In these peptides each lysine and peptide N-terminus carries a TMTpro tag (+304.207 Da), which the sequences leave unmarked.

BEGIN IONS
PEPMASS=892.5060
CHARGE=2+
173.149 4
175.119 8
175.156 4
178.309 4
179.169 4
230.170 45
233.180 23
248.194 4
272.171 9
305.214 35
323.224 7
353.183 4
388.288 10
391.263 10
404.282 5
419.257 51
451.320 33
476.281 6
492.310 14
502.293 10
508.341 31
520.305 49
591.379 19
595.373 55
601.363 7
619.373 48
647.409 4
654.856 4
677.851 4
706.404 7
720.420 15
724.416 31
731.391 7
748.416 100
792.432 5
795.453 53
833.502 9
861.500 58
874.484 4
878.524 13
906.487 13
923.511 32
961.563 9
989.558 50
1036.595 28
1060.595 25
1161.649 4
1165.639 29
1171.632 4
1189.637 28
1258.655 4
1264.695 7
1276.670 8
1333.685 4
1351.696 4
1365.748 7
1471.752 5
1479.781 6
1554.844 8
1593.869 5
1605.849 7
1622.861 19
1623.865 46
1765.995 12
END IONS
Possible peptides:
- NTVELQAESGK	secure
Modifications: only the fixed ones | Molecular formula: C64[13C]14H132N16[15N]4O26 | Precursor mass error: +0.1 ppm | Share of listed intensity explained: 76% | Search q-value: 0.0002 | Organism: Mus musculus | Observed mass: 1782.997 Da | Residues whose order the peaks leave open: none
Fragment annotation:
| m/z | ion |
|---|---|
| 305.214 | intact tag |
| 391.263 | a(1) |
| 419.257 | b(1) |
| 451.320 | y(1) |
| 492.310 | a(2) |
| 502.293 | b(2)-H2O |
| 508.341 | y(2) |
| 520.305 | b(2) |
| 591.379 | a(3) |
| 595.373 | y(3) |
| 601.363 | b(3)-H2O |
| 619.373 | b(3) |
| 706.404 | y(4)-H2O |
| 720.420 | a(4) |
| 724.416 | y(4) |
| 731.391 | b(4)-NH3 |
| 748.416 | b(4) |
| 795.453 | y(5) |
| 833.502 | a(5) |
| 861.500 | b(5) |
| 906.487 | y(6)-NH3 |
| 923.511 | y(6) |
| 961.563 | a(6) |
| 989.558 | b(6) |
| 1036.595 | y(7) |
| 1060.595 | b(7) |
| 1161.649 | a(8) |
| 1165.639 | y(8) |
| 1171.632 | b(8)-H2O |
| 1189.637 | b(8) |
| 1258.655 | b(9)-H2O |
| 1264.695 | y(9) |
| 1276.670 | b(9) |
| 1333.685 | b(10) |
| 1365.748 | y(10) |

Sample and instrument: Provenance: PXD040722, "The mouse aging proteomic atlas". Source organism: Mus musculus. Experimental condition: strain: C57BL/6J; genotype: wild type; mixed in run: ages 6, 15, 24 and 30 months. Proteins were cut into peptides with trypsin. Mass spectrometer: Orbitrap Fusion Lumos.